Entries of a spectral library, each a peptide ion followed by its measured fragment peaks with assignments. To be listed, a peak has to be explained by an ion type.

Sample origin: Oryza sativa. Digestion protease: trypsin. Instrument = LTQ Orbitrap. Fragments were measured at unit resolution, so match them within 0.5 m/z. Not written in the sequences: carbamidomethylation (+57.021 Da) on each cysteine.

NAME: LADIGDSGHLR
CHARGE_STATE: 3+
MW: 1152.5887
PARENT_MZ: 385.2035
m/z	int	annotation
185.0	10	b2
285.2	11	y5^2
300.2	5	b3
371.2	20	y7^2
427.8	10	y8^2
476.3	5	y9-18^2
485.3	100	y9^2
520.7	28	y10^2
569.4	4	y5
741.4	6	y7
Est. probability: 0.99